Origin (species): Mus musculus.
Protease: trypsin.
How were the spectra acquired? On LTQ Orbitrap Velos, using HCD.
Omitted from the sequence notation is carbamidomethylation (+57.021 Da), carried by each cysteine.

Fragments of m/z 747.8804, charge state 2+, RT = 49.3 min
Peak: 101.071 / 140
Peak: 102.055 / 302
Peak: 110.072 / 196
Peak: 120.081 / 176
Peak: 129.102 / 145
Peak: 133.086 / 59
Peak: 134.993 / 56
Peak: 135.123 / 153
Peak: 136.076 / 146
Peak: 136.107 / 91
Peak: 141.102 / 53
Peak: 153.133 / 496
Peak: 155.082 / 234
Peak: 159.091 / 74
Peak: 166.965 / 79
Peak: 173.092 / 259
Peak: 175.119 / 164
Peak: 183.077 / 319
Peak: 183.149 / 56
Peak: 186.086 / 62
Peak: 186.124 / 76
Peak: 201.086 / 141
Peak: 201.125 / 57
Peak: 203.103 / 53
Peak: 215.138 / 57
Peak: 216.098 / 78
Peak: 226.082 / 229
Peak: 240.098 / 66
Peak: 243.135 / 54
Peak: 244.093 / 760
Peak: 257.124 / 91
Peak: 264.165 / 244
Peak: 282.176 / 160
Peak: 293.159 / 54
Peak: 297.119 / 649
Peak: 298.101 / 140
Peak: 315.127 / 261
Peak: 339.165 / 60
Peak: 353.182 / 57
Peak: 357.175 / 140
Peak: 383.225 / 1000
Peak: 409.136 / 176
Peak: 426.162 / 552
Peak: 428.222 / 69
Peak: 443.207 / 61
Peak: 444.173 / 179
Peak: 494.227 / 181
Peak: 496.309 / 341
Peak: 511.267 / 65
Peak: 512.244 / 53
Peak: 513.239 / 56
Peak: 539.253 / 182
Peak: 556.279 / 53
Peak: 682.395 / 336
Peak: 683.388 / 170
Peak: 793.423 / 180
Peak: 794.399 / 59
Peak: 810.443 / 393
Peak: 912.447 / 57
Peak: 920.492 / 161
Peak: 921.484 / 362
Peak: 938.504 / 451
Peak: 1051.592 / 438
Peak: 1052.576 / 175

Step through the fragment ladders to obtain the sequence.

For precursor m/z 747.8804 and charge 2+: neutral mass 1493.746 Da.

Series: y; read from: C-terminus; start: water plus a proton (19.018):
y1 153.133: +134.115 = K(+6.02)
y2 282.176: +129.043 = E
y3 383.225: +101.049 = T
y4 496.309: +113.084 = L/I
y5 682.395: +186.086 = W
y6 810.443: +128.048 = Q
y7 938.504: +128.061 = Q
y8 1051.592: +113.088 = L/I
Last y -> MH+ (whole peptide): 443.16 = an unresolved gap

b series, reading in from the N-terminus, initial value a proton (1.007):
b2 201.086: +200.079 = a gap that may be A + E (this step gives no order)
b3 315.127: +114.041 = N
b4 444.173: +129.046 = E

Result: <200.079>NELQQWLTEK(+6), incomplete where a mass is shown. Leu and Ile weigh the same, so both are written L.

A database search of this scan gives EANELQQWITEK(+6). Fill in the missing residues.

200.079 Da is EA, whose residues add up to 200.080.
Its calculated mass is 1493.746 Da, and the precursor gives 1493.746.

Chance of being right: 0.99
Fragment matches: [(153.13, "y1 +K(+6)"), (282.18, "y2 +E"), (383.23, "y3 +T"), (496.31, "y4 +I"), (682.40, "y5 +W"), (810.44, "y6 +Q"), (938.50, "y7 +Q"), (1051.59, "y8 +L"), (201.09, "b2 +EA"), (315.13, "b3 +N"), (444.17, "b4 +E"), (135.12, "y1-H2O"), (136.11, "y1-NH3"), (264.17, "y2-H2O"), (793.42, "y6-NH3"), (920.49, "y7-H2O"), (921.48, "y7-NH3"), (183.08, "b2-H2O"), (297.12, "b3-H2O"), (298.10, "b3-NH3"), (426.16, "b4-H2O"), (539.25, "b5-H2O"), (102.06, "a1"), (173.09, "a2"), (186.09, "int(AN)"), (215.14, "int(IT)"), (216.10, "int(NE-CO)"), (226.08, "int(NE-H2O)"), (243.14, "int(EL)"), (244.09, "int(NE)"), (257.12, "int(QQ)"), (339.17, "int(NEL-H2O)"), (357.18, "int(NEL)"), (443.21, "int(QQW)"), (101.07, "imm(Q)"), (159.09, "imm(W)")]